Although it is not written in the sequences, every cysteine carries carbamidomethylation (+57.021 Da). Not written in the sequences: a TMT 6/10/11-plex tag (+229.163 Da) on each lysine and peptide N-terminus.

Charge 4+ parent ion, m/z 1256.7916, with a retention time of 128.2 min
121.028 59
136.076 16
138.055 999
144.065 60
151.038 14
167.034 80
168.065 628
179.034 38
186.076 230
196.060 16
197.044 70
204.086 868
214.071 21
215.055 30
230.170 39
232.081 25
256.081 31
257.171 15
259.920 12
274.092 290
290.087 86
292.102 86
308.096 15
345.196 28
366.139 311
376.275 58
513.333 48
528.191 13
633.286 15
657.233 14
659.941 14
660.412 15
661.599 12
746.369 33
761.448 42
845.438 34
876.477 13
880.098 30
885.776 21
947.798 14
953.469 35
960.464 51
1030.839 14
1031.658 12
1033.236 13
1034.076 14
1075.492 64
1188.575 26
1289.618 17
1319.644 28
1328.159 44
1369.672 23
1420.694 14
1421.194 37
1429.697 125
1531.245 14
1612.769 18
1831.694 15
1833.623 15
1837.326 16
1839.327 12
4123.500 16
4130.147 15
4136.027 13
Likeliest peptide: DQCIVDDITYNVNDTFHK, glycosylated (about 2368 Da of glycan, composition uncertain), taking the precursor as the M+1 isotope peak, probability 90%
Neutral mass: 5023.137 Da
What each peak is: 376.275 y1, 513.333 y2, 257.171 y2^2, 761.448 y4, 876.477 y5, 345.196 b1, 633.286 b3, 746.369 b4, 845.438 b5, 960.464 b6, 1075.492 b7, 1188.575 b8, 1289.618 b9, 138.055 ox HexNAc fragment, 144.065 ox HexNAc fragment, 168.065 ox HexNAc-2H2O, 186.076 ox HexNAc-H2O, 204.086 ox HexNAc, 274.092 ox NeuAc-H2O, 292.102 ox NeuAc, 366.139 ox HexHexNAc, 528.191 ox Hex2HexNAc, 657.233 ox HexHexNAcNeuAc, 885.776 Y0^3, 953.469 Y1^3, 1328.159 Y0^2, 1429.697 Y1^2, 1531.245 Y2^2, 136.076 immonium Y, 230.170 intact tag

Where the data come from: The sample was prepared from Mus musculus. Conditions of this sample: material: primary lung fibroblasts; tmt channels: control, hypoosmotic, hyperosmotic, low temperature, high temperature (duplicates) mixed in one run. Proteolytic enzyme: trypsin. Spectra were recorded on Q Exactive using HCD fragmentation.